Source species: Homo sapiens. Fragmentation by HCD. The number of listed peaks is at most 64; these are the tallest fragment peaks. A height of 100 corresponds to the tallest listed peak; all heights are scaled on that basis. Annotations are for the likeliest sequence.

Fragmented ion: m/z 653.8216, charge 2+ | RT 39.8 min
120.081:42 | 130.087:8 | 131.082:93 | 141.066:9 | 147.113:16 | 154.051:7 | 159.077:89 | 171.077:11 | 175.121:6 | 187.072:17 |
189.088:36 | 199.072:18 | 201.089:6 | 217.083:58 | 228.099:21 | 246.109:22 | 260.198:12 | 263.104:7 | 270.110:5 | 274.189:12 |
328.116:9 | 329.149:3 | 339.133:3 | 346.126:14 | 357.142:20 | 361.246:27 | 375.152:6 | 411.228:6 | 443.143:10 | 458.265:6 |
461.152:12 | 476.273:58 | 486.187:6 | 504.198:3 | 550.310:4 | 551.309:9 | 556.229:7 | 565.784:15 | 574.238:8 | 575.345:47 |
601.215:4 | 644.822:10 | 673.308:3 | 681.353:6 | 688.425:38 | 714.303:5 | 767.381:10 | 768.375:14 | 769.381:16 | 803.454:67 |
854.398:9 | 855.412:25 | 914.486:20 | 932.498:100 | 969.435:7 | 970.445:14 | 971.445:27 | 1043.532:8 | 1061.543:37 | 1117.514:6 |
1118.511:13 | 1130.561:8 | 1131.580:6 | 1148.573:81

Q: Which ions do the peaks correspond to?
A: 147.113 [y1 +K]; 260.198 [y2 +L]; 361.246 [y3 +T]; 476.273 [y4 +D]; 575.345 [y5 +V]; 688.425 [y6 +L]; 803.454 [y7 +D]; 932.498 [y8 +E]; 1061.543 [y9 +E]; 1148.573 [y10 +S]; 159.077 [b2 +SA]; 246.109 [b3 +S]; 375.152 [b4 +E]; 504.198 [b5 +E]; 130.087 [y1-NH3]; 458.265 [y4-H2O]; 914.486 [y8-H2O]; 1043.532 [y9-H2O]; 1130.561 [y10-H2O]; 565.784 [y10-H2O^2+]; 141.066 [b2-H2O]; 228.099 [b3-H2O]; 357.142 [b4-H2O]; 486.187 [b5-H2O]; 601.215 [b6-H2O]; 714.303 [b7-H2O]; 131.082 [a2]; 644.822 [prec-H2O^2+]; 189.088 [internal SE-CO]; 199.072 [internal SE-H2O]; 217.083 [internal SE]; 328.116 [internal SEE-H2O]; 346.126 [internal SEE]; 461.152 [internal SEED]

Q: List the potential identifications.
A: SASEEDLVDTLK
Chance of being right: 0.90

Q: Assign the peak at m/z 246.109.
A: The signal at m/z 246.109 is annotated b3: the first 3 residues (SAS), charge 1+.

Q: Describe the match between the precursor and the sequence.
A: With a calculated m/z of 653.8223, the error comes to -1.0 ppm.

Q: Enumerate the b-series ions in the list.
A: b2, b3, b4 and b5.